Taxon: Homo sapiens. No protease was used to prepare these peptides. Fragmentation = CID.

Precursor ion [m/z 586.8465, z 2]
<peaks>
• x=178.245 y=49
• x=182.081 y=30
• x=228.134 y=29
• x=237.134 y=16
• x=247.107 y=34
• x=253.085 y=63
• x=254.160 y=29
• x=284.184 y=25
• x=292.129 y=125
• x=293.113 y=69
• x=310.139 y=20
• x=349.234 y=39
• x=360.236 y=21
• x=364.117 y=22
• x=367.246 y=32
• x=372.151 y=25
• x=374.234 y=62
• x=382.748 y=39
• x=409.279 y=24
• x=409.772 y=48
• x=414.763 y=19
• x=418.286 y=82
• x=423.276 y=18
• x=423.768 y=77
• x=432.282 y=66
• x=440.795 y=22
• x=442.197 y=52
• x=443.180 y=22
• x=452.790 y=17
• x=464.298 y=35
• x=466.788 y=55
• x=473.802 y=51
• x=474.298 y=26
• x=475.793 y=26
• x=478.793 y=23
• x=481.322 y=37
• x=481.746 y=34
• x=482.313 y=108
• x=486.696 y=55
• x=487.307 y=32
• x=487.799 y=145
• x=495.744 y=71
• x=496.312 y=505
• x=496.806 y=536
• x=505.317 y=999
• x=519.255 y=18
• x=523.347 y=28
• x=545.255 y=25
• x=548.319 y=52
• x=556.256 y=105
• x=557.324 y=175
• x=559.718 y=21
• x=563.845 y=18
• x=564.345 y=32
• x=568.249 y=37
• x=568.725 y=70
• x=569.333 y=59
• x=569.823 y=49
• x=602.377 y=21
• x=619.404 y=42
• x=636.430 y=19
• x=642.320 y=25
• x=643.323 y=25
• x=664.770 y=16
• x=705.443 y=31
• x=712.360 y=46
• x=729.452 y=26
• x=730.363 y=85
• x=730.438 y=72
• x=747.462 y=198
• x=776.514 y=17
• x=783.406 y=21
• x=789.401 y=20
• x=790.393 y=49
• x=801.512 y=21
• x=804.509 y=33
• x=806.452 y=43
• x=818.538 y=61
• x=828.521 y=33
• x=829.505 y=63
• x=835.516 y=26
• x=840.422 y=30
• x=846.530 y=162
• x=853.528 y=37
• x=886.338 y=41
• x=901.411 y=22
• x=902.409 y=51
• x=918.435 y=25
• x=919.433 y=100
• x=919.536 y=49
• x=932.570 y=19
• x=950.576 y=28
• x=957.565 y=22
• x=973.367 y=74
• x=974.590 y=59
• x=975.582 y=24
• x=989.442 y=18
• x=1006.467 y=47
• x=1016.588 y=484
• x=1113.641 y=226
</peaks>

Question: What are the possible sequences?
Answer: RPIRLQVQY
Assignment confidence: 0.99

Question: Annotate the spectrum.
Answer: 496.312 b8^2, 1016.588 y8, 747.462 b6-NH3, 846.530 b7-NH3, 487.799 b8-NH3^2, 292.129 y2-H2O, 423.768 b7-NH3^2, 293.113 y2-NH3, 432.282 b7^2, 374.234 b6-NH3^2, 974.590 b8-NH3, 919.536 y7, 806.452 y6, 619.404 b5-NH3, 349.234 b3-H2O, 382.748 b6^2, 487.307 b8-H2O^2, 367.246 b3, 182.081 y1, 254.160 b2, 523.347 b4, 310.139 y2, 636.430 b5, 519.255 y4-H2O, 423.276 b7-H2O^2, 237.134 b2-NH3

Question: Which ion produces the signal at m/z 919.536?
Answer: For m/z 919.536, the assignment is y7: the last 7 residues (IRLQVQY), charge 1+.